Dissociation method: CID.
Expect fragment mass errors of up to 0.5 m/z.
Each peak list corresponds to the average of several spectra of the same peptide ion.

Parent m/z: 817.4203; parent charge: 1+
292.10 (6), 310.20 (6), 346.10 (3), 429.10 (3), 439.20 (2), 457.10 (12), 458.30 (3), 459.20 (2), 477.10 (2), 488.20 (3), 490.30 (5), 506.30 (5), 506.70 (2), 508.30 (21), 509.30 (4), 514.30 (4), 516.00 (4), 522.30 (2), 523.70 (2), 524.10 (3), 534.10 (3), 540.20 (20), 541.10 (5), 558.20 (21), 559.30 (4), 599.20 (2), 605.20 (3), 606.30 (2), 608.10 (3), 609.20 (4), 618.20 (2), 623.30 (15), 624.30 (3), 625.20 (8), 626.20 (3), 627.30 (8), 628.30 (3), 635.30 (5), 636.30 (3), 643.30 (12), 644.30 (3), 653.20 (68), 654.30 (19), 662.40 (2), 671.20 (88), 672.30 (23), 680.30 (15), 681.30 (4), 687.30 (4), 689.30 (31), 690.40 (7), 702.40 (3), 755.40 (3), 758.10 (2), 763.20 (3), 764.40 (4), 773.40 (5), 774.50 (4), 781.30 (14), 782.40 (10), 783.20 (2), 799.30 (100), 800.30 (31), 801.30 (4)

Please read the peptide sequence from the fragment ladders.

Precursor m/z 817.4203, charge 1+, neutral mass 816.413 Da.

The y series is read from the C-terminus and starts from water plus a proton (19.018):
y? 508.30: +489.28 = a gap, not read here
y? 623.30: +115.00 = D
y? 680.30: +57.00 = G
Between the last y ion and the whole peptide (MH+): 137.12 = H

b ladder, starting at 1.007 for a proton, read from the N-terminus:
b? 457.10: +456.09 = a gap, not read here
b? 558.20: +101.10 = T
b? 671.20: +113.00 = L/I
How far from the last b ion to MH+ minus water? 128.21 = K/Q

Between the cleavages of b 457.10 and y 508.30, by the precursor mass: 146.97 = F

The peptide assignment is HGDFTIK, for which the calculated mass is 816.413 Da. The steps do not tell L from I or K from Q, so the letters chosen there are not shown by the ladders.

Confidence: 0.99
Peak annotations: 508.30: y4, 623.30: y5 +D, 680.30: y6 +G, 457.10: b4, 558.20: b5 +T, 671.20: b6 +I, 662.40: y6-H2O, 540.20: b5-H2O, 653.20: b6-H2O, 643.30: a6, 799.30: precursor-H2O, 458.30: b4 isotope, 509.30: y4 isotope, 541.10: b5-H2O isotope, 559.30: b5 isotope, 624.30: y5 isotope, 654.30: b6-H2O isotope, 672.30: b6 isotope, 681.30: y6 isotope